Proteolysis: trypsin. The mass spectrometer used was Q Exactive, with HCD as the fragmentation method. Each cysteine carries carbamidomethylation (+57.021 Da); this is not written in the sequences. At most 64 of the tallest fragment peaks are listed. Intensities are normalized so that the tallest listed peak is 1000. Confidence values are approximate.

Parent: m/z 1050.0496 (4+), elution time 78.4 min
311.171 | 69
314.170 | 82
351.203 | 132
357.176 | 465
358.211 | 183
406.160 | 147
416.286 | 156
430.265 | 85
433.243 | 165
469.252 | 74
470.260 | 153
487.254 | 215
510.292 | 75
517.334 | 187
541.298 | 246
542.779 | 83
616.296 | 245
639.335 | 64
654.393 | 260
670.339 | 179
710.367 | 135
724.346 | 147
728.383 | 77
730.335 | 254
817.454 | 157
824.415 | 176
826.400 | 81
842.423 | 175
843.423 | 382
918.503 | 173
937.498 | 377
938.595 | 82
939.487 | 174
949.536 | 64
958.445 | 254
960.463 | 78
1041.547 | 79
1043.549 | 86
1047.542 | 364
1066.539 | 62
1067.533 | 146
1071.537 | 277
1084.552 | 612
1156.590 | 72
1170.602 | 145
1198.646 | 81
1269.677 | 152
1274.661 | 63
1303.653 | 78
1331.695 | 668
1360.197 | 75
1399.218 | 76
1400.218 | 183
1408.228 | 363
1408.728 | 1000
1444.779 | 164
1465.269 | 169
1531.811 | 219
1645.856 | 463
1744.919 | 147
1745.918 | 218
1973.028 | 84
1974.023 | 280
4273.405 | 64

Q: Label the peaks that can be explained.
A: 416.286: y4, 517.334: y5, 654.393: y6, 817.454: y7, 918.503: y8, 1047.542: y9, 1274.661: y11, 1331.695: y12, 1444.779: y13, 1531.811: y14, 1645.856: y15, 1744.919: y16, 1973.028: y18, 1303.653: y23++, 1360.197: y24++, 1408.728: y25++, 939.487: y25+++, 1465.269: y26++, 357.176: b3, 470.260: b4, 541.298: b5, 670.339: b6, 842.423: b8, 1084.552: b10, 1156.590: y21-H2O++, 1400.218: y25-NH3++, 724.346: b7-NH3, 824.415: b8-H2O, 937.498: b9-H2O, 1066.539: b10-H2O, 1067.533: b10-NH3, 314.170: internal ELA, 358.211: internal PIF, 406.160: internal FEE, 487.254: internal PIFE, 616.296: internal PIFEE, 1745.918: y16 isotope

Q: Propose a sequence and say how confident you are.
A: NIELAEATLELAIPIFEEN(+0.98)IDLVNSLGNIETYHTGLVK (prob. 90%)

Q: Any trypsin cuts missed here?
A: No site was missed.

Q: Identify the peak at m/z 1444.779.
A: m/z 1444.779 represents y13, namely the last 13 residues (LGNIETYHTGLVK), charge 1+.

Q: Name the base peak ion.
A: The ion at m/z 1408.728 is y25++, corresponding to the last 25 residues (PIFEENIDLVNSLGNIETYHTGLVK), charge 2+.